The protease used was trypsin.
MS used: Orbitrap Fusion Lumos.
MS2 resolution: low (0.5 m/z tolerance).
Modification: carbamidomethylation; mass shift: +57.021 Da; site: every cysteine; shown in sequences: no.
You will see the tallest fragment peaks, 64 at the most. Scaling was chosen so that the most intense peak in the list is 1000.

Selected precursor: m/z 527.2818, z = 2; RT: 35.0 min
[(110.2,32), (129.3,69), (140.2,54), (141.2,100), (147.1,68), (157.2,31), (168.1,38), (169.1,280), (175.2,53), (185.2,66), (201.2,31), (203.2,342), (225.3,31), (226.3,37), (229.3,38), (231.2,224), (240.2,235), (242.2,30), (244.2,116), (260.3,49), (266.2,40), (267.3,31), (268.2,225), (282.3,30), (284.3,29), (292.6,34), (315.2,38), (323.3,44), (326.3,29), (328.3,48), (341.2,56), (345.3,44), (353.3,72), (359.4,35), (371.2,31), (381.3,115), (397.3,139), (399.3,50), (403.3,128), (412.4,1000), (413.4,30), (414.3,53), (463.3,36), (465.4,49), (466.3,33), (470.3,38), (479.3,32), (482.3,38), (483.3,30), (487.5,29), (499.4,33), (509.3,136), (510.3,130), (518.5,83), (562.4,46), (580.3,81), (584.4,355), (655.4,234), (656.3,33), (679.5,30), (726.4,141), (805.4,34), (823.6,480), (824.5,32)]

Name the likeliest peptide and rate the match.
1) TEPAAPAATPK - 99%

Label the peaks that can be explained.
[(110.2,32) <?>, (129.3,69) <?>, (140.2,54) <?>, (141.2,100) <?>, (147.1,68) <y1>, (157.2,31) <?>, (168.1,38) <?>, (169.1,280) <?>, (175.2,53) <?>, (185.2,66) <?>, (201.2,31) <?>, (203.2,342) <a2>, (225.3,31) <?>, (226.3,37) <?>, (229.3,38) <?>, (231.2,224) <b2>, (240.2,235) <?>, (242.2,30) <?>, (244.2,116) <y2>, (260.3,49) <?>, (266.2,40) <?>, (267.3,31) <?>, (268.2,225) <?>, (282.3,30) <?>, (284.3,29) <?>, (292.6,34) <?>, (315.2,38) <?>, (323.3,44) <?>, (326.3,29) <?>, (328.3,48) <?>, (341.2,56) <?>, (345.3,44) <y3>, (353.3,72) <?>, (359.4,35) <?>, (371.2,31) <a4>, (381.3,115) <b4-H2O>, (397.3,139) <?>, (399.3,50) <?>, (403.3,128) <y9-H2O 2+>, (412.4,1000) <y9 2+>, (413.4,30) <?>, (414.3,53) <?>, (463.3,36) <?>, (465.4,49) <?>, (466.3,33) <?>, (470.3,38) <?>, (479.3,32) <?>, (482.3,38) <?>, (483.3,30) <?>, (487.5,29) <?>, (499.4,33) <?>, (509.3,136) <?>, (510.3,130) <?>, (518.5,83) <parent-H2O 2+>, (562.4,46) <?>, (580.3,81) <?>, (584.4,355) <y6>, (655.4,234) <y7>, (656.3,33) <y7 13C>, (679.5,30) <?>, (726.4,141) <y8>, (805.4,34) <y9-H2O>, (823.6,480) <y9>, (824.5,32) <y9 13C>]

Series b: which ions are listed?
b2.

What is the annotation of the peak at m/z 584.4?
The peak at m/z 584.4 belongs to y6, i.e. the last 6 residues (PAATPK), charge 1+.

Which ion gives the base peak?
At m/z 412.4: y9 2+, corresponding to the last 9 residues (PAAPAATPK), charge 2+.